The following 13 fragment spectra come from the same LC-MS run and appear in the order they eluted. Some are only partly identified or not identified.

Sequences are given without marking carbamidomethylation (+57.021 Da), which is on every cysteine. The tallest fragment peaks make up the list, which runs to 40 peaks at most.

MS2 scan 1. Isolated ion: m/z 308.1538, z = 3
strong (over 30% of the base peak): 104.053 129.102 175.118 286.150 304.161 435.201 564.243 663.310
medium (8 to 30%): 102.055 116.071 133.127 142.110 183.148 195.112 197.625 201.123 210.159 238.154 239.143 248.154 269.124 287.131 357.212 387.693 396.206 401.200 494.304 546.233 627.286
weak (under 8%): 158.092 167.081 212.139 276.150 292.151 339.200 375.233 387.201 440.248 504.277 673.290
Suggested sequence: MKVEMER
Probability: 0.99
Lower-ranked matches: n/a
Chemical formula: C37H67N11O12S2
Calculated monoisotopic mass: 921.4412 Da
Error: -1.8 ppm
Bonds covered: 6 of 6
Assigned peaks: 175.12 [y1] | 304.16 [y2] | 435.20 [y3] | 564.24 [y4] | 663.31 [y5] | 396.21 [y6^2+] | 158.09 [y1-17] | 286.15 [y2-18] | 287.13 [y2-17] | 546.23 [y4-18] | 387.20 [y6-18^2+] | 387.69 [y6-17^2+] | 339.20 [internal-KVE-18] | 357.21 [internal-KVE] | 102.06 [imm E] | 104.05 [imm M]

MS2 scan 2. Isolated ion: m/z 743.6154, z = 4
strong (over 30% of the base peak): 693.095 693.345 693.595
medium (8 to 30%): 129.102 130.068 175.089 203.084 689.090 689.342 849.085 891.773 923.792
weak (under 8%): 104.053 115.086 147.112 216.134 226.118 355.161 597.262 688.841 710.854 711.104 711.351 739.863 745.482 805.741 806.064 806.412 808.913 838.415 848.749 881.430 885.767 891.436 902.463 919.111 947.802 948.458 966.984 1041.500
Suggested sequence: MAPQENQLQEKENSRPDSSLPETSKK
Probability: 0.60
Lower-ranked matches: none of these, probability 0.40
Assigned peaks: 147.11 [y1] | 805.74 [y21^3+] | 848.75 [y22^3+] | 891.44 [y23^3+] | 923.79 [y24^3+] | 693.10 [y24^4+] | 710.85 [y25^4+] | 203.08 [b2] | 129.10 [y1-18] | 175.09 [a2] | 104.05 [imm M] | 693.35 [y24^4+ isotope] | 693.60 [y24^4+ 2nd isotope] | 711.10 [y25^4+ isotope] | 711.35 [y25^4+ 2nd isotope] | 849.09 [y22^3+ isotope] | 891.77 [y23^3+ isotope]

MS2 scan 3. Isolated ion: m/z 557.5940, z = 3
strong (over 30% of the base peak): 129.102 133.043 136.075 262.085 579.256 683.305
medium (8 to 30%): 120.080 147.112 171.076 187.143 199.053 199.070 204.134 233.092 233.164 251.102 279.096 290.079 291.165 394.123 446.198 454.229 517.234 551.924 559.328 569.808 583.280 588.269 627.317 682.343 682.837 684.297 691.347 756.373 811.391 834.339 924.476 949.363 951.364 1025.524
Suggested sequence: CEQDLTIKNDYSGK
Probability: 0.99
Lower-ranked matches: n/a
Chemical formula: C69H111N19O27S
Calculated monoisotopic mass: 1669.7618 Da
Error: -0.9 ppm
Bonds covered: 10 of 13
Assigned peaks: 147.11 [y1] | 204.13 [y2] | 291.17 [y3] | 454.23 [y4] | 811.39 [y7] | 924.48 [y8] | 1025.52 [y9] | 569.81 [y10^2+] | 627.32 [y11^2+] | 691.35 [y12^2+] | 290.08 [b2] | 129.10 [y1-18] | 682.34 [y12-18^2+] | 682.84 [y12-17^2+] | 133.04 [a1] | 262.09 [a2] | 233.09 [internal-YS-18] | 251.10 [internal-YS] | 279.10 [internal-DY] | 136.08 [imm Y]

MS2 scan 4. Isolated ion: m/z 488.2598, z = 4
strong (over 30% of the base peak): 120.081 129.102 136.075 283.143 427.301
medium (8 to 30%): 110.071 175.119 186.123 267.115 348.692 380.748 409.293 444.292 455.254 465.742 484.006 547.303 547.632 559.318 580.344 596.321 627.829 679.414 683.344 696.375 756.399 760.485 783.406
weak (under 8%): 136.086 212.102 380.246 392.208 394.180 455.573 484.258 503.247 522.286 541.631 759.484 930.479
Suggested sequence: YFKKEPNLFSHDAVVR
Probability: 0.99
Lower-ranked matches: n/a
Chemical formula: C91H136N24O24
Calculated monoisotopic mass: 1949.0159 Da
Error: -3.0 ppm
Bonds covered: 11 of 15
Assigned peaks: 175.12 [y1] | 444.29 [y4] | 559.32 [y5] | 783.41 [y7] | 392.21 [y7^2+] | 930.48 [y8] | 465.74 [y8^2+] | 522.29 [y9^2+] | 756.40 [y13^2+] | 547.30 [y14^3+] | 596.32 [y15^3+] | 696.38 [b5] | 348.69 [b5^2+] | 627.83 [b10^2+] | 683.34 [y12-18^2+] | 283.14 [a2] | 484.01 [p-17^4+] | 212.10 [internal-PN] | 110.07 [imm H] | 120.08 [imm F] | 136.08 [imm Y] | 484.26 [p-17^4+ isotope]

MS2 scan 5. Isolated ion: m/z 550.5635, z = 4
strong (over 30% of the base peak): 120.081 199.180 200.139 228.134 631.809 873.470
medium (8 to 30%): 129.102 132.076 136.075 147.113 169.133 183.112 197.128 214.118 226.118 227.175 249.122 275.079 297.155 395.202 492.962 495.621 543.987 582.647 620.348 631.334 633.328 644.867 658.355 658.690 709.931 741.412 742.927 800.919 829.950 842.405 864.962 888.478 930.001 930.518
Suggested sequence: ILNLSGNELKSERELDKIK
Probability: 0.90
Lower-ranked matches: n/a
Chemical formula: C95H167N27O32
Calculated monoisotopic mass: 2198.2270 Da
Error: -1.0 ppm
Bonds covered: 5 of 18
Assigned peaks: 147.11 [y1] | 829.95 [y14^2+] | 873.47 [y15^2+] | 582.65 [y15^3+] | 930.00 [y16^2+] | 620.35 [y16^3+] | 658.36 [y17^3+] | 227.18 [b2] | 129.10 [y1-18] | 864.96 [y15-17^2+] | 199.18 [a2] | 658.69 [y17^3+ isotope]

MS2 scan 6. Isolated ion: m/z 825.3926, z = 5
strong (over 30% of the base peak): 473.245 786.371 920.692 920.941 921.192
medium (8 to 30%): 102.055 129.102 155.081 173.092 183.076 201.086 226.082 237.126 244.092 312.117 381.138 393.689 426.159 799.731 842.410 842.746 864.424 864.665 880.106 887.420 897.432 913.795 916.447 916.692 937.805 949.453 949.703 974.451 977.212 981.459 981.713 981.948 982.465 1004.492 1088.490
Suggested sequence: EAENPEGEEKEAATLEVERPLPMEVEKNSTPSEPGSGR
Probability: 0.60
Lower-ranked matches: none of these, probability 0.40
Assigned peaks: 473.25 [y5] | 237.13 [y5^2+] | 786.37 [y8] | 393.69 [y8^2+] | 887.42 [y9] | 974.45 [y10] | 1088.49 [y11] | 842.41 [y23^3+] | 880.11 [y24^3+] | 913.80 [y25^3+] | 201.09 [b2] | 949.45 [y18-17^2+] | 183.08 [b2-18] | 312.12 [b3-18] | 426.16 [b4-18] | 102.06 [a1] | 173.09 [a2] | 155.08 [internal-PG] | 226.08 [internal-EN-18] | 244.09 [internal-EN] | 842.75 [y23^3+ isotope]

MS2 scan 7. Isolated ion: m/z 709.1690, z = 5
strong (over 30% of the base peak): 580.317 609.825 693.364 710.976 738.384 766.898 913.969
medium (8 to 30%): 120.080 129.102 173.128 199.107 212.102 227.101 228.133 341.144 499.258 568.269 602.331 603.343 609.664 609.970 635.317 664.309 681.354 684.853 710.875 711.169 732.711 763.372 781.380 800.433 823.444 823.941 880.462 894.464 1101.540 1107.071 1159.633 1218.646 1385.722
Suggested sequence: KVVGSMPTAGSAGSVPENLNLFPEPGSKSEEIGKK
Probability: 0.60
Lower-ranked matches: none of these, probability 0.40
Assigned peaks: 1159.63 [y11] | 580.32 [y11^2+] | 1385.72 [y13] | 693.36 [y13^2+] | 766.90 [y14^2+] | 823.44 [y15^2+] | 880.46 [y16^2+] | 1107.07 [y20^2+] | 738.38 [y20^3+] | 602.33 [b6] | 800.43 [b8] | 129.10 [y1-18] | 684.85 [y13-17^2+] | 499.26 [b11-18^2+] | 199.11 [internal-PT] | 227.10 [internal-PE] | 228.13 [internal-NL] | 341.14 [internal-PEN] | 568.27 [internal-PENLN] | 681.35 [internal-PENLNL] | 120.08 [imm F] | 823.94 [y15^2+ isotope]

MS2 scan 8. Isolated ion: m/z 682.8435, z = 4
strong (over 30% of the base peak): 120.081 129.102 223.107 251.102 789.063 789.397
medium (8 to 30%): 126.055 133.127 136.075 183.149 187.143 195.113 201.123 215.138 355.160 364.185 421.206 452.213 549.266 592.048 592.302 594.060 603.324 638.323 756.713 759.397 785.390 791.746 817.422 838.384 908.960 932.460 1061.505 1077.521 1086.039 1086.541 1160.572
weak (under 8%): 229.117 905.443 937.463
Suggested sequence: SYLPPPEQPSSGSLKVEFFPHQEK
Probability: 0.90
Lower-ranked matches: n/a
Chemical formula: C126H186N30O38
Calculated monoisotopic mass: 2727.3544 Da
Error: -3.5 ppm
Bonds covered: 10 of 23
Assigned peaks: 638.32 [y5] | 785.39 [y6] | 932.46 [y7] | 1061.51 [y8] | 1160.57 [y9] | 908.96 [y16^2+] | 1086.04 [y19^2+] | 756.71 [y20^3+] | 789.06 [y21^3+] | 592.05 [y21^4+] | 251.10 [b2] | 364.19 [b3] | 129.10 [y1-18] | 1077.52 [y19-17^2+] | 223.11 [a2] | 195.11 [internal-PP] | 201.12 [internal-SL] | 229.12 [internal-VE] | 355.16 [internal-PEQ] | 421.21 [internal-PPPE] | 452.21 [internal-PPEQ] | 549.27 [internal-PPPEQ] | 120.08 [imm F] | 136.08 [imm Y] | 592.30 [y21^4+ isotope] | 789.40 [y21^3+ isotope] | 1086.54 [y19^2+ isotope]

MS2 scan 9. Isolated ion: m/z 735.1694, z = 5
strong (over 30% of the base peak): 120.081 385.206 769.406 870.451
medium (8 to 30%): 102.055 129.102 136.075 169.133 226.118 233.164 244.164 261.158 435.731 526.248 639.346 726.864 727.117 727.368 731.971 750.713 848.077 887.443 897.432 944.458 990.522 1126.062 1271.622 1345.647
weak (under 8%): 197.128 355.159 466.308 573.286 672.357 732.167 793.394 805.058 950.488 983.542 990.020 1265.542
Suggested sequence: TGVKVDKATFMVGSYGPRPEEYEFLTPVEEAPK
Probability: 0.90
Lower-ranked matches: n/a
Chemical formula: C167H255N39O52S
Calculated monoisotopic mass: 3670.8229 Da
Error: -3.3 ppm
Bonds covered: 10 of 32
Assigned peaks: 244.16 [y2] | 573.29 [y5] | 672.36 [y6] | 769.41 [y7] | 385.21 [y7^2+] | 870.45 [y8] | 435.73 [y8^2+] | 983.54 [y9] | 639.35 [b12^2+] | 750.71 [b21^3+] | 805.06 [b22^3+] | 1271.62 [b23^2+] | 848.08 [b23^3+] | 129.10 [y1-18] | 169.13 [internal-PV-28] | 197.13 [internal-PV] | 233.16 [internal-FL-28] | 261.16 [internal-FL] | 526.25 [internal-PVEEA] | 102.06 [imm E] | 120.08 [imm F] | 136.08 [imm Y]

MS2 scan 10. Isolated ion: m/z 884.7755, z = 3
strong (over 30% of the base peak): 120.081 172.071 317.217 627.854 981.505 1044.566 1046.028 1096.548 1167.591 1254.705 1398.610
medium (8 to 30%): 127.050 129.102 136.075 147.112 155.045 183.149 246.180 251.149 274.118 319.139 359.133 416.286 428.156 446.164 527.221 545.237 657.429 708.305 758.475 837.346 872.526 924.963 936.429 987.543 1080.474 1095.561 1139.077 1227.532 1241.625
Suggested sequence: GNFGSVELCRYDPLGDNTGALVAVK
Probability: 0.99
Lower-ranked matches: n/a
Chemical formula: C115H182N32O38S
Calculated monoisotopic mass: 2651.3014 Da
Error: +1.3 ppm
Bonds covered: 16 of 24
Assigned peaks: 147.11 [y1] | 246.18 [y2] | 317.22 [y3] | 416.29 [y4] | 657.43 [y7] | 758.48 [y8] | 987.54 [y10] | 1044.57 [y11] | 1254.71 [y13] | 627.85 [y13^2+] | 924.96 [y17^2+] | 981.51 [y18^2+] | 1046.03 [y19^2+] | 1095.56 [y20^2+] | 1139.08 [y21^2+] | 1167.59 [y22^2+] | 172.07 [b2] | 319.14 [b3] | 1398.61 [b12] | 129.10 [y1-18] | 155.05 [b2-17] | 359.13 [b4-17] | 446.16 [b5-17] | 545.24 [b6-17] | 120.08 [imm F] | 136.08 [imm Y]

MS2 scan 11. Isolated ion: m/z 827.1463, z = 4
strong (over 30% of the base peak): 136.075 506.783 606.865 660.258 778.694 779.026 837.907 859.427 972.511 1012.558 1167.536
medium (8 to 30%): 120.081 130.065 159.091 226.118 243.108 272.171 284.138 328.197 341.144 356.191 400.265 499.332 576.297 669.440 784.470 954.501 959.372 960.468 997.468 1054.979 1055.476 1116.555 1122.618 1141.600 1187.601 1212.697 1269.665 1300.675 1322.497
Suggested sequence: KSVSSSPWLPQDGFDPSDYAEPMDAVVKPR
Probability: 0.90
Lower-ranked matches: n/a
Chemical formula: C147H221N37O48S
Calculated monoisotopic mass: 3304.5710 Da
Error: -4.5 ppm
Bonds covered: 13 of 29
Assigned peaks: 272.17 [y2] | 400.27 [y3] | 499.33 [y4] | 669.44 [y6] | 784.47 [y7] | 1012.56 [y9] | 506.78 [y9^2+] | 1141.60 [y10] | 837.91 [y15^2+] | 997.47 [y18^2+] | 1054.98 [y19^2+] | 1167.54 [y21^2+] | 778.69 [y21^3+] | 576.30 [b6] | 859.43 [b8] | 972.51 [b9] | 954.50 [b9-18] | 226.12 [internal-PQ] | 284.14 [internal-PW] | 341.14 [internal-PQD] | 660.26 [internal-PQDGFD] | 120.08 [imm F] | 136.08 [imm Y] | 159.09 [imm W] | 779.03 [y21^3+ isotope] | 1055.48 [y19^2+ isotope]

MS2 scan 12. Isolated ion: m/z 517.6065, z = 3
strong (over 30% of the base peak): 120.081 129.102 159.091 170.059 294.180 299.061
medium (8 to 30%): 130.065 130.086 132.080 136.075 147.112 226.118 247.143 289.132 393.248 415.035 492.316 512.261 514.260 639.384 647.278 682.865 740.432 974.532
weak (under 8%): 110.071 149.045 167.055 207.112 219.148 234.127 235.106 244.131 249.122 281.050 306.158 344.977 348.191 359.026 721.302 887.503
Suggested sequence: WFDKSFTFVVFK
Probability: 0.99
Lower-ranked matches: n/a
Chemical formula: C80H107N15O17
Calculated monoisotopic mass: 1549.7969 Da
Error: +0.5 ppm
Bonds covered: 9 of 11
Assigned peaks: 147.11 [y1] | 294.18 [y2] | 393.25 [y3] | 492.32 [y4] | 639.38 [y5] | 740.43 [y6] | 887.50 [y7] | 974.53 [y8] | 682.87 [y11^2+] | 129.10 [y1-18] | 130.09 [y1-17] | 647.28 [b5-17] | 306.16 [a2] | 207.11 [internal-SF-28] | 219.15 [internal-FV-28] | 235.11 [internal-SF] | 247.14 [internal-FV] | 249.12 [internal-FT] | 348.19 [internal-TFV] | 120.08 [imm F] | 159.09 [imm W]

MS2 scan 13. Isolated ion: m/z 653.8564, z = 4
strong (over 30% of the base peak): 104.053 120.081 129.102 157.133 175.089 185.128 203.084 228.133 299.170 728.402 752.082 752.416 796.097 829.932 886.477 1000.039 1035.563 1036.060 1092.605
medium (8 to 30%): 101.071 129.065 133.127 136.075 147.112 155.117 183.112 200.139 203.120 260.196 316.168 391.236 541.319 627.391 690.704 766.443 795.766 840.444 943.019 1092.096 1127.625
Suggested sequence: AGVMALANLLQIQRHDDYLVMLK
Probability: 0.99
Lower-ranked matches: n/a
Chemical formula: C116H194N32O32S2
Calculated monoisotopic mass: 2611.3978 Da
Error: -0.5 ppm
Bonds covered: 12 of 22
Assigned peaks: 147.11 [y1] | 260.20 [y2] | 391.24 [y3] | 829.93 [y13^2+] | 886.48 [y14^2+] | 943.02 [y15^2+] | 1000.04 [y16^2+] | 1035.56 [y17^2+] | 690.70 [y17^3+] | 1092.10 [y18^2+] | 728.40 [y18^3+] | 1127.63 [y19^2+] | 752.08 [y19^3+] | 795.77 [y20^3+] | 129.07 [b2] | 228.13 [b3] | 129.10 [y1-18] | 101.07 [a2] | 200.14 [a3] | 157.13 [internal-AL-28] | 175.09 [internal-MA-28] | 185.13 [internal-AL] | 203.08 [internal-MA] | 299.17 [internal-LAN] | 316.17 [internal-MAL] | 104.05 [imm M] | 136.08 [imm Y] | 752.42 [y19^3+ isotope] | 796.10 [y20^3+ isotope] | 1036.06 [y17^2+ isotope] | 1092.61 [y18^2+ isotope]

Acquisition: The sample derives from Homo sapiens. Conditions of this sample: extract: whole proteome; method: triplex SILAC (light/medium/heavy), basic reversed-phase fractionation, Q Exactive; silac mix: light lenalidomide 1 uM, medium lenalidomide 10 uM, heavy DMSO; fraction: 12. Digestion was done with trypsin. How were the ions fragmented? By HCD.